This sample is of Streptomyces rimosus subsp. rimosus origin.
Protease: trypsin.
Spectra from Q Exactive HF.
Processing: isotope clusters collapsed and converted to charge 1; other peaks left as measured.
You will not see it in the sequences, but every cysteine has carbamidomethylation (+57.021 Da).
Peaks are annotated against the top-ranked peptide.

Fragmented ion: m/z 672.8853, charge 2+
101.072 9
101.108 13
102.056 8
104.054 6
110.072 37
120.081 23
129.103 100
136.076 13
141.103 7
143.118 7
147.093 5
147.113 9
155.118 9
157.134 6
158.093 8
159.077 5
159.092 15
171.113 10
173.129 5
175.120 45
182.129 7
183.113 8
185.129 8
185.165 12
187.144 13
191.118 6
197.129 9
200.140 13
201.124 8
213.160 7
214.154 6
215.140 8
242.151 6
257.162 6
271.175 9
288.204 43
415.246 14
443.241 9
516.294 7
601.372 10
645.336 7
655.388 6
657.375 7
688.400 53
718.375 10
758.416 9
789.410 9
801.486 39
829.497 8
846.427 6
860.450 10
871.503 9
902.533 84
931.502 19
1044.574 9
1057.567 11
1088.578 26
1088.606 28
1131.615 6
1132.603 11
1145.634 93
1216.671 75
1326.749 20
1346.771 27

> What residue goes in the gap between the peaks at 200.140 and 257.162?
Observed 57.022, residue mass 57.021, matched to glycine (G).

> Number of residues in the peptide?
Residues: 12.

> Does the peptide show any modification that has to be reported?
Nope.

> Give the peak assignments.
mz,ion
175.120,y1 +R
288.204,y2 +L
601.372,y5 +ALE
688.400,y6 +S
801.486,y7 +I
902.533,y8 +T
1088.606,y9 +W
1145.634,y10 +G
1216.671,y11 +A
200.140,b2 +KA
257.162,b3 +G
443.241,b4 +W
657.375,b6 +TI
1057.567,b10
158.093,y1-NH3
271.175,y2-NH3
182.129,b2-H2O
183.113,b2-NH3
101.108,a1
415.246,a4
157.134,AL-CO internal
159.077,SA internal
173.129,IS-CO internal
185.129,AL internal
187.144,TI-CO internal
197.129,TI-H2O internal
201.124,IS internal
215.140,TI internal
102.056,imm. E
159.092,imm. W

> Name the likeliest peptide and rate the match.
KAGWTISALELR, 99%

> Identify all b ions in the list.
b2, b3, b4, b6 and b10.